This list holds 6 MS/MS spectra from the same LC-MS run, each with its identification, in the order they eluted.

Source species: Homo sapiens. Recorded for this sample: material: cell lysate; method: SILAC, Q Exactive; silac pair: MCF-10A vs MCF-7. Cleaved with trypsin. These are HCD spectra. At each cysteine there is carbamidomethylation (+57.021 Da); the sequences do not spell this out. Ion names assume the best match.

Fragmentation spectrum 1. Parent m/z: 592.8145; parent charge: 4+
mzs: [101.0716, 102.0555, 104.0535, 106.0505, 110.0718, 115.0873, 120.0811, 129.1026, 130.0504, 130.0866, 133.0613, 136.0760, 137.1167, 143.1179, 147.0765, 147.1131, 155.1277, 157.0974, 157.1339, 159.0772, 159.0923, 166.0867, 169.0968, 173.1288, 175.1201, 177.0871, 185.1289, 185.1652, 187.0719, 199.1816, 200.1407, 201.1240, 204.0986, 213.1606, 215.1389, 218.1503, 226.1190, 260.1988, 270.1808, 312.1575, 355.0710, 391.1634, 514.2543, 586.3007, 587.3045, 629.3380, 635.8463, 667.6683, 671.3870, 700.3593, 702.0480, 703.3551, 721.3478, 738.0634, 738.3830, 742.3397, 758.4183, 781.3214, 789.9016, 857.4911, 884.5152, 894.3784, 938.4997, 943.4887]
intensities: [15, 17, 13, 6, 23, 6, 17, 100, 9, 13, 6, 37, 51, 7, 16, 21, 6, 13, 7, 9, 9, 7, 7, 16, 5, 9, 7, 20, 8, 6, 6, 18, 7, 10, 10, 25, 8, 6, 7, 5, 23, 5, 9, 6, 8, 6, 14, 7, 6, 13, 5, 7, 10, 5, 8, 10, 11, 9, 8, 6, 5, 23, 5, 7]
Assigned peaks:
147.1131,y1 +K
218.1503,y2 +A
635.8463,y11²⁺
586.3007,y15³⁺
700.3593,y18³⁺ +VDK
157.0974,b2 +GV
270.1808,b3 +I
130.0866,y1-NH3
200.1407,y2-H2O
201.1240,y2-NH3
943.4887,b9-H2O
129.1026,a2
101.0716,imm(Q)
102.0555,imm(E)
104.0535,imm(M)
110.0718,imm(H)
120.0811,imm(F)
Leading candidate: GVIVDKDFSHPQMPKKVEDAK
How sure: 90%
Calculated monoisotopic mass: 2367.2257 Da

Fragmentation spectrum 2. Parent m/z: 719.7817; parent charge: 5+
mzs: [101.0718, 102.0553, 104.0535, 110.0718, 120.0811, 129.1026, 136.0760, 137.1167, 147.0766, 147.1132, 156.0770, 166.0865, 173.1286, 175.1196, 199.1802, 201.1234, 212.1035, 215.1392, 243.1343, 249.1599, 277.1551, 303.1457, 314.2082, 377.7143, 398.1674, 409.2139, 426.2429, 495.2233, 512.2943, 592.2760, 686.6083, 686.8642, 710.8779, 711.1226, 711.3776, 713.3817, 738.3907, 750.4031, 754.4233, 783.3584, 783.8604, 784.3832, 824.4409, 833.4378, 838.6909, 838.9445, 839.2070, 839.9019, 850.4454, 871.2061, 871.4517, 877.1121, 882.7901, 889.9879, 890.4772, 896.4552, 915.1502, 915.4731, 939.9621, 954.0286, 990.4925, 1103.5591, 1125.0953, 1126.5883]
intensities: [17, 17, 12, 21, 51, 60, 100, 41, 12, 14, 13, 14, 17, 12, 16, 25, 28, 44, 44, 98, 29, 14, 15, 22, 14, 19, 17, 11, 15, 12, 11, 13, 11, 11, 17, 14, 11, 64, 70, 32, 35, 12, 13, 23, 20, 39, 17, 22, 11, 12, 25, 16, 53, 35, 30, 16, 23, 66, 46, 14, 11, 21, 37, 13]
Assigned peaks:
175.1196,y1 +R
409.2139,y3 +YA
990.4925,y8
833.4378,y14²⁺
889.9879,y15²⁺ +L
954.0286,y16²⁺ +K
1125.0953,y19²⁺ +PNM
750.4031,y19³⁺
850.4454,y22³⁺ +NAD
882.7901,y23³⁺ +P
915.1502,y24³⁺ +P
243.1343,b2 +IE
754.4233,b6
377.7143,b6²⁺
426.2429,b7²⁺ +P
824.4409,y14-H2O²⁺
215.1392,a2
398.1674,int. PNAD
495.2233,int. PPNAD
512.2943,int. LQRN
592.2760,int. PPPNAD
101.0718,imm(Q)
102.0553,imm(E)
104.0535,imm(M)
120.0811,imm(F)
136.0760,imm(Y)
Leading candidate: IELQRNPPPNADPNMKLFTIRGTPQQIDYAR picked at isotope +1
How sure: 90%
Calculated monoisotopic mass: 3592.8573 Da

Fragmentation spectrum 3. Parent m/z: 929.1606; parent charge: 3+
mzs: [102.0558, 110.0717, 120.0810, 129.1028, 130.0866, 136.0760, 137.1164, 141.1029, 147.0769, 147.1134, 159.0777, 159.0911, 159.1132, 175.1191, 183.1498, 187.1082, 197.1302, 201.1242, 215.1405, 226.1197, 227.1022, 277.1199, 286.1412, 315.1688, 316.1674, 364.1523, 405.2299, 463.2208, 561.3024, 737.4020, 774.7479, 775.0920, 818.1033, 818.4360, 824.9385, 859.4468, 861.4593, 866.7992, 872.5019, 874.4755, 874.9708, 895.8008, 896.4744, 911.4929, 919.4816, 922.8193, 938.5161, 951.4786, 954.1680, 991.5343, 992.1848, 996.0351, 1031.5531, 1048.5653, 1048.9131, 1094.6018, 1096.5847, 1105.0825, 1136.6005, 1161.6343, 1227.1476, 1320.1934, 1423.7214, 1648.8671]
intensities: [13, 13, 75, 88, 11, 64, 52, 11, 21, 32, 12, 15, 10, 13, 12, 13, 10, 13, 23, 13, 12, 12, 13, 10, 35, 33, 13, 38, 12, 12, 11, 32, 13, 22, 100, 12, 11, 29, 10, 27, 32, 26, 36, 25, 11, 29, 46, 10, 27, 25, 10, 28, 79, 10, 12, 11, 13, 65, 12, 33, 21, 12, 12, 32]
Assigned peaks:
147.1134,y1 +K
1423.7214,y13
1648.8671,y15 +PK
824.9385,y15²⁺
874.4755,y16²⁺ +V
938.5161,y17²⁺ +K
996.0351,y18²⁺ +D
1031.5531,y19²⁺ +A
1105.0825,y20²⁺ +F
1161.6343,y21²⁺ +L
895.8008,y24³⁺ +SFE
187.1082,b2 +VS
463.2208,b4 +FE
1136.6005,b10
129.1028,y1-H2O
130.0866,y1-NH3
315.1688,y3-H2O
316.1674,b3-H2O
159.1132,a2
922.8193,prec-H2O³⁺
159.0777,int. TG
197.1302,int. VP
201.1242,int. LS
277.1199,int. FE
364.1523,int. SFE
102.0558,imm(E)
120.0810,imm(F)
874.9708,y16²⁺ isotope
Leading candidate: VSFELFADKVPKTAENFRALSTGEK picked at isotope +1
How sure: 90%
Calculated monoisotopic mass: 2783.4494 Da

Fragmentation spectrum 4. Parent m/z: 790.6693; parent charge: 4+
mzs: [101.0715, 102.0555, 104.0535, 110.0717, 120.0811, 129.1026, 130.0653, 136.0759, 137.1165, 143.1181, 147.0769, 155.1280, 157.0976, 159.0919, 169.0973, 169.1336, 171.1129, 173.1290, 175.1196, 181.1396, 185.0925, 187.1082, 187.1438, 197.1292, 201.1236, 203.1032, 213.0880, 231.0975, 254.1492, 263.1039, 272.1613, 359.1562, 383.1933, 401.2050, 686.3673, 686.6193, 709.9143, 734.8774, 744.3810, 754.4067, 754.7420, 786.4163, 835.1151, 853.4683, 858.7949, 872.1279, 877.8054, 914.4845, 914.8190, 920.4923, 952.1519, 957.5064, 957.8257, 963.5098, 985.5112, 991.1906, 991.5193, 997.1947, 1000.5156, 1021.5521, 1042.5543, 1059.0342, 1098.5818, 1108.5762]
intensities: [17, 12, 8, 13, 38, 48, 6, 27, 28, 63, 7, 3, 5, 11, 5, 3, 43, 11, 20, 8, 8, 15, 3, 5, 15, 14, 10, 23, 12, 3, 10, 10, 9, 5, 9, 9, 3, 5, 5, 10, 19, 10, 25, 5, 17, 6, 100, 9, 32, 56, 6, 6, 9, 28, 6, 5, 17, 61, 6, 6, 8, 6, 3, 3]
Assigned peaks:
175.1196,y1 +R
709.9143,y13²⁺
754.4067,y20³⁺
835.1151,y22³⁺ +EL
858.7949,y23³⁺ +A
877.8054,y24³⁺ +G
920.4923,y25³⁺ +Q
963.5098,y26³⁺ +E
997.1947,y27³⁺ +T
171.1129,b2 +AV
272.1613,b3 +T
401.2050,b4 +E
1021.5521,y18-H2O²⁺
254.1492,b3-H2O
383.1933,b4-H2O
143.1181,a2
786.4163,prec-NH3⁴⁺
129.1026,int. VG-CO
157.0976,int. VG
169.0973,int. SV-H2O
173.1290,int. VT-CO
187.1082,int. SV
201.1236,int. VT
203.1032,int. TE-CO
213.0880,int. TE-H2O
231.0975,int. TE
359.1562,int. TEQ
101.0715,imm(Q)
102.0555,imm(E)
136.0759,imm(Y)
754.7420,y20³⁺ isotope
Leading candidate: AVTEQGAELSNEERNLLSVAYKNVVGGRR
How sure: 90%
Calculated monoisotopic mass: 3158.6432 Da

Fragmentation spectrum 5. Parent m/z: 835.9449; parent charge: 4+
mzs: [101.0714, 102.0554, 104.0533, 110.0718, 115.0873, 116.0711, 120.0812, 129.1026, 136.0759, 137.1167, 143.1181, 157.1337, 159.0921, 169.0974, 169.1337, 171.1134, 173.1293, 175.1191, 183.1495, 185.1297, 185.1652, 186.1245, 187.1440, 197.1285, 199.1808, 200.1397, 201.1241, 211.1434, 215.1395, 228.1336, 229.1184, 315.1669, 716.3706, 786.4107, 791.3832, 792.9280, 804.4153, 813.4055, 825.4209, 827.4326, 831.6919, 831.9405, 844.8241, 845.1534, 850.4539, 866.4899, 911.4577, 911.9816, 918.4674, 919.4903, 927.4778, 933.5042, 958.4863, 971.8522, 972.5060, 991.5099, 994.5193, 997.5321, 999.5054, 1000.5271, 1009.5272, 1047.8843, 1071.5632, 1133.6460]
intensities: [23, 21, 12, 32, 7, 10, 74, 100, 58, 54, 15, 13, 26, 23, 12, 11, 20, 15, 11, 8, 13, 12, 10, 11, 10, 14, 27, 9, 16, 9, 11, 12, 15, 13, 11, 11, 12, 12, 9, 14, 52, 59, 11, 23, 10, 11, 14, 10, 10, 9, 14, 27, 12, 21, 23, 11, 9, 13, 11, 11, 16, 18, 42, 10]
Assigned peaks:
175.1191,y1 +R
792.9280,y13²⁺
850.4539,y14²⁺ +D
933.5042,y24³⁺
971.8522,y25³⁺ +D
1009.5272,y26³⁺ +I
1047.8843,y27³⁺ +D
1071.5632,y28³⁺ +A
200.1397,b2 +KA
315.1669,b3 +D
831.6919,prec-NH3⁴⁺
101.0714,imm(Q)
102.0554,imm(E)
104.0533,imm(M)
831.9405,prec-NH3⁴⁺ isotope
Leading candidate: KADIDLTKRAGELTEDEVERVITIMQNPR
How sure: 90%
Calculated monoisotopic mass: 3339.7457 Da

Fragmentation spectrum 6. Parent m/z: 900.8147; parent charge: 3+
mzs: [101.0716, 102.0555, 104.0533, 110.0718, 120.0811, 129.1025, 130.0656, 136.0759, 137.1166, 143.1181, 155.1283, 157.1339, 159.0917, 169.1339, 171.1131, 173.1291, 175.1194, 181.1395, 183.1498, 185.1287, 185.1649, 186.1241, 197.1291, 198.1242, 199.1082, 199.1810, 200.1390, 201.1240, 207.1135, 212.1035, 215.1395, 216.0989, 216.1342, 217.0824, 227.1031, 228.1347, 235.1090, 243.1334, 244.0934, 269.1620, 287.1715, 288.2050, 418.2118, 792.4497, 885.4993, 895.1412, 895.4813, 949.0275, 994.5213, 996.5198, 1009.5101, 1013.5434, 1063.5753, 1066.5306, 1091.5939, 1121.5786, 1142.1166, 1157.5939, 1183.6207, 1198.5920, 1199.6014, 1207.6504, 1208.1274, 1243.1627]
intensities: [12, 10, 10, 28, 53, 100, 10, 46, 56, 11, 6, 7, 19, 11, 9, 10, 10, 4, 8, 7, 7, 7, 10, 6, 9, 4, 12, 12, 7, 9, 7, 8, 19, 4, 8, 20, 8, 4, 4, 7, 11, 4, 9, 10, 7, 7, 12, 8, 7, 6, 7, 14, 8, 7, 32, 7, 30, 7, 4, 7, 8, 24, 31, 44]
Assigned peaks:
175.1194,y1 +R
949.0275,y16²⁺
1013.5434,y17²⁺ +E
1091.5939,y19²⁺ +GV
1142.1166,y20²⁺ +T
1243.1627,y22²⁺ +AM
216.1342,b2 +SK
287.1715,b3 +A
418.2118,b4 +M
198.1242,b2-H2O
199.1082,b2-NH3
269.1620,b3-H2O
895.1412,prec-NH3³⁺
101.0716,imm(Q)
102.0555,imm(E)
104.0533,imm(M)
136.0759,imm(Y)
159.0917,imm(W)
895.4813,prec-NH3³⁺ isotope
Leading candidate: SKAMTGVEQWPYRAVAQALEVIPR
How sure: 90%
Calculated monoisotopic mass: 2699.4217 Da